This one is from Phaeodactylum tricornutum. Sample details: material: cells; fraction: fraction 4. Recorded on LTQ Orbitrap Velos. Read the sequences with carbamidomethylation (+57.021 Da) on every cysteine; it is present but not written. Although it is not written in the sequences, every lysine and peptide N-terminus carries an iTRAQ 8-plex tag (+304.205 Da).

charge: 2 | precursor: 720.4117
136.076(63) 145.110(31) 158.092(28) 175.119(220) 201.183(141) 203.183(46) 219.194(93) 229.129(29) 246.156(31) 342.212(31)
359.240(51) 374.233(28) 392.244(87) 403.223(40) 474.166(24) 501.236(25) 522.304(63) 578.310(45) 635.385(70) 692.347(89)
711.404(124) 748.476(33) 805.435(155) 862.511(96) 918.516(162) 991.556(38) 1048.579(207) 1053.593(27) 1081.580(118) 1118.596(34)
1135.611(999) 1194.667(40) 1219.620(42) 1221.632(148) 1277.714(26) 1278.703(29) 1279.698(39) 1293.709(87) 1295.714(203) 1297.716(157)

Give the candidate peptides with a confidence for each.
* SGENLLYLAR, 99%

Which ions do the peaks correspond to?
- 175.12: y1
- 246.16: y2
- 359.24: y3
- 522.30: y4
- 635.39: y5
- 748.48: y6
- 862.51: y7
- 991.56: y8
- 1048.58: y9
- 392.24: b1
- 578.31: b3
- 692.35: b4
- 805.44: b5
- 918.52: b6
- 1081.58: b7
- 1194.67: b8
- 158.09: y1-NH3
- 229.13: y2-NH3
- 342.21: y3-NH3
- 1053.59: a7
- 711.40: precursor-H2O++
- 136.08: imm(Y)

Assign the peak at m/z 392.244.
mz=392.244; ion=b1; description=the first residue (S), charge 1+

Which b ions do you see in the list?
b1, b3, b4, b5, b6, b7 and b8.

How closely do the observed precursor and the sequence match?
Against the calculated m/z of 720.4116, the error is +0.1 ppm.